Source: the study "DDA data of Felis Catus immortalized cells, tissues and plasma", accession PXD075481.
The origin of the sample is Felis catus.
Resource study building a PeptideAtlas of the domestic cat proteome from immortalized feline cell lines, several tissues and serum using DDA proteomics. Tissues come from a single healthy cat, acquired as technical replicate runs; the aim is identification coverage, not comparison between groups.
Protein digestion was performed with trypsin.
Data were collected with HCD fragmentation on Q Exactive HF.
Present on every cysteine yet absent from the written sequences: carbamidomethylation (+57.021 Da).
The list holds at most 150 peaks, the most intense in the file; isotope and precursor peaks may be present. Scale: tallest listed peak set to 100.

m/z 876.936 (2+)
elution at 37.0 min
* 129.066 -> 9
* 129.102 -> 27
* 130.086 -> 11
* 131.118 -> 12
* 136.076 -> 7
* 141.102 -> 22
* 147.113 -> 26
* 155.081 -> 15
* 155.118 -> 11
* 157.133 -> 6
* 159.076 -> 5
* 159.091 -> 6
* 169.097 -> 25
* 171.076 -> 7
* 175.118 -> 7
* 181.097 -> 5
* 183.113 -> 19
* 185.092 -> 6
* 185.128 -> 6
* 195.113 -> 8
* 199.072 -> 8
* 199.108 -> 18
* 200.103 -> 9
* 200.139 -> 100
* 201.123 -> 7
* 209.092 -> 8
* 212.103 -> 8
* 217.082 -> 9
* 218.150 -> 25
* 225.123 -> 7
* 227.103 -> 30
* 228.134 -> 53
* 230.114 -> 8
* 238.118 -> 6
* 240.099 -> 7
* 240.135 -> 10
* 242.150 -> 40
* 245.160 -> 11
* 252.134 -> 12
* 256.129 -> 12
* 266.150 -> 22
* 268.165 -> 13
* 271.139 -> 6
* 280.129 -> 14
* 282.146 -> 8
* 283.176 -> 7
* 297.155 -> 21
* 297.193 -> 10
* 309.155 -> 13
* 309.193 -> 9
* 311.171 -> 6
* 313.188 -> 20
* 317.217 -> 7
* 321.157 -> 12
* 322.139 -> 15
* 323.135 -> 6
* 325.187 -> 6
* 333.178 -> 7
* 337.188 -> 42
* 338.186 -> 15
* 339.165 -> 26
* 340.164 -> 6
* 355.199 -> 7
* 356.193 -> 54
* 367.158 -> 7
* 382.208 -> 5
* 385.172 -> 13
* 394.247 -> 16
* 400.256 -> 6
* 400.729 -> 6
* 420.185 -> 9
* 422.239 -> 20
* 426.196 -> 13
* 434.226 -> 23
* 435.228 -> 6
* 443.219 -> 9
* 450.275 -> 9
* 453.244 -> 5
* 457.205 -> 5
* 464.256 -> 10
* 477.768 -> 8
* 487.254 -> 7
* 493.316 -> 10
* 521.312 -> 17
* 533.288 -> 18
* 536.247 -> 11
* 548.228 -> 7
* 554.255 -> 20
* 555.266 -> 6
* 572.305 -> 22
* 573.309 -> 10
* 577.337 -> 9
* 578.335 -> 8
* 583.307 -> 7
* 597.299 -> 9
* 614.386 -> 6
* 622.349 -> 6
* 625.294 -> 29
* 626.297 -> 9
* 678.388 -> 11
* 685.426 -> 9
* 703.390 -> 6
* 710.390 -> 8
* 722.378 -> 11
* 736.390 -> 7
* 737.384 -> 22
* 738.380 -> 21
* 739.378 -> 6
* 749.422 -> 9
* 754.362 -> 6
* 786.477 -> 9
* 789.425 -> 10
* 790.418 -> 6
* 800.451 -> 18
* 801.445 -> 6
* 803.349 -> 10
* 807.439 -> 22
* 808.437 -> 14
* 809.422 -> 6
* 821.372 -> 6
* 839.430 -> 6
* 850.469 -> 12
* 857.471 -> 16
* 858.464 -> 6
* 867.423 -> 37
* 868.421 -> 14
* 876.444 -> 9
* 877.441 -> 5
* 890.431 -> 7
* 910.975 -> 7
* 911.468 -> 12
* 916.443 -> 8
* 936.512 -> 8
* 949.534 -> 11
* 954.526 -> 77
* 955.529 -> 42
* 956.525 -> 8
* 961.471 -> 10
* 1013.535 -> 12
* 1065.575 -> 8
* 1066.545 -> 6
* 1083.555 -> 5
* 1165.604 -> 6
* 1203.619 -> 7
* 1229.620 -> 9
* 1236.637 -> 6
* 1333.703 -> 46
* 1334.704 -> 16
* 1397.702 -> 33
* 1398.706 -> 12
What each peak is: 147.113: y1, 317.217: y3, 464.256: y4, 577.337: y5, 678.388: y6, 749.422: y7, 850.469: y8, 1013.535: y9, 1229.620: y11, 1397.702: y13, 228.134: b2, 356.193: b3, 453.244: b4, 129.102: y1-H2O, 130.086: y1-NH3, 400.256: y4-CH4SO, 614.386: y6-CH4SO, 685.426: y7-CH4SO, 786.477: y8-CH4SO, 949.534: y9-CH4SO, 1333.703: y13-CH4SO, 338.186: b3-H2O, 339.165: b3-NH3, 200.139: a2, 238.118: int. PAS-H2O, 256.129: int. PAS, 297.155: int. QPA, 385.172: int. PASE, 136.076: immonium Y, 1334.704: y13-CH4SO M+1, 1398.706: y13 M+1
Likeliest peptide: NLQPASEYTATLM(+15.99)AVK, firm, 98%
Molecular formula: C76H125N19O26S
Calculated monoisotopic mass: 1751.8764 Da
Explained intensity: 29%
Bond coverage: 12 of 15
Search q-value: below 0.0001
Source protein: Fibronectin (FN1, A0ABI7ZUC0)
Measured neutral mass: 1751.857 Da